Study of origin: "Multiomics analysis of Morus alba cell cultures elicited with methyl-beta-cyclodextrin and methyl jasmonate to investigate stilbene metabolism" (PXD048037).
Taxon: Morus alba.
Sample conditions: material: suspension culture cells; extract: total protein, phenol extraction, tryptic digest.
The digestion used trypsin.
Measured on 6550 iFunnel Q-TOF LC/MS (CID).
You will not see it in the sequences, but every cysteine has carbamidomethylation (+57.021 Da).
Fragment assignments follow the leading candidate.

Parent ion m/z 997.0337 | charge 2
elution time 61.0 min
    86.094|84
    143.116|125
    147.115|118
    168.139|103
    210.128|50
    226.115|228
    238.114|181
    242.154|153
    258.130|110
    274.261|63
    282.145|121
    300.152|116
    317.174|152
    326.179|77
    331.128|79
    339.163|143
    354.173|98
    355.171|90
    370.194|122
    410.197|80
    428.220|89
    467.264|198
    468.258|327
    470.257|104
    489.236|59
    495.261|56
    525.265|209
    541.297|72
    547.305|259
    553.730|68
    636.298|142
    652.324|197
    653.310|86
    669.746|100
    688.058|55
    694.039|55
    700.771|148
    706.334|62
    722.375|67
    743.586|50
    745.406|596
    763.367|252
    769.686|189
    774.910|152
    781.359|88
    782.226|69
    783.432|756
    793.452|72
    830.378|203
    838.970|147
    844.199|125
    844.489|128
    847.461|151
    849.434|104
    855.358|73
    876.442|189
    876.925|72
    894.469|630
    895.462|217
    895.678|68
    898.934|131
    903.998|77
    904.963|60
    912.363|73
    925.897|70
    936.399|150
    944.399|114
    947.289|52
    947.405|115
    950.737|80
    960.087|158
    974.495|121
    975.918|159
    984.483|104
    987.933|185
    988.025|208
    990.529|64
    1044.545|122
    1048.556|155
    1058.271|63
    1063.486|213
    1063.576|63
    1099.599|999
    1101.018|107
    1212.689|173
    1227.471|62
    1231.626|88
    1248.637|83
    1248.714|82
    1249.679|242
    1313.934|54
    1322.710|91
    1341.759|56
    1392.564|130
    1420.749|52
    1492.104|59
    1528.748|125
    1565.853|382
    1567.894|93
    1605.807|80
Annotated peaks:
imm L/I: 86.094
y1: 147.115
b3-H2O: 282.145
b3: 300.152
b4-H2O: 410.197
b4: 428.220
internal-LQPQ: 467.264
b5: 525.265
y11-H2O++: 541.297
y5: 547.305
b6-NH3: 636.298
y7: 745.406
b7-H2O: 763.367
y15-NH3++: 774.910
y15++: 783.432
y8: 844.489
y16++: 847.461
b8-H2O: 876.442
b8: 894.469
y17++: 903.998
b9-NH3: 974.495
prec-H2O++: 988.025
b10-H2O: 1044.545
y11: 1099.599
y12: 1212.689
b12-NH3: 1231.626
b12: 1248.637
y13-H2O: 1322.710
y15: 1565.853
Rank 1: EGLQPQQLPASVPTSALEK
Estimated probability: 0.99
Mass error: +0.0 ppm
Share of listed intensity explained: 46%
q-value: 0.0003
Observed mass: 1992.053 Da